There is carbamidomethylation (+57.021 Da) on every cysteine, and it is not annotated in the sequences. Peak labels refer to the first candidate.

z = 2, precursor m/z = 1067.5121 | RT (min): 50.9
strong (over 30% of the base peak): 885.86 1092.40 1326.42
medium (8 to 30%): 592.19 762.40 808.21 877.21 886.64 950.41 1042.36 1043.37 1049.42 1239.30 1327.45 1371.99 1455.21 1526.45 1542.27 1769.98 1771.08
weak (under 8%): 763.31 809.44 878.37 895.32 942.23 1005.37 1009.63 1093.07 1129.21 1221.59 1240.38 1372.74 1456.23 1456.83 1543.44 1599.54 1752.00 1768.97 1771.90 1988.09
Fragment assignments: 592.19 y6, 762.40 y8 +GL, 1005.37 y10 +QD, 1092.40 y11 +S, 1326.42 y13 +SF, 1526.45 y15 +AE, 885.86 y17^2+ +PF, 950.41 y18^2+ +E, 808.21 b7, 895.32 b8 +S, 1042.36 b9 +F, 1129.21 b10 +S, 1542.27 b14, 1599.54 b15 +G, 1221.59 y12-H2O, 877.21 y9 or b8-H2O, 1239.30 b11-H2O or y12, 763.31 y8 iso1, 1043.37 b9 iso1, 1327.45 y13 iso1, 1543.44 b14 iso1
Peptide: YAEPFAESFSQDGLGGLFAK 99%
Calculated mass: 2133.0055 Da
Precursor error: +1.9 ppm
Explained intensity: 73%
Bonds covered: 10 of 19
Protein: Putative aminopeptidase FrvX (C8U37_10167, A0A2T5IQY4)
Position in protein: 32-51

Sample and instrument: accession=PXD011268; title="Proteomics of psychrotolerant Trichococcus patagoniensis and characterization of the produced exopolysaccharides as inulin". Sample organism: Trichococcus patagoniensis. The sample: strain: DSM 18806T; material: cells; treatment: growth at 30 °C; extract: French press lysate, in-gel tryptic digest; fraction: gel slice b. Cleavage enzyme: trypsin. Spectra from LTQ Orbitrap, fragmentation method CID. Low-resolution MS/MS; allow 0.5 m/z on fragment masses.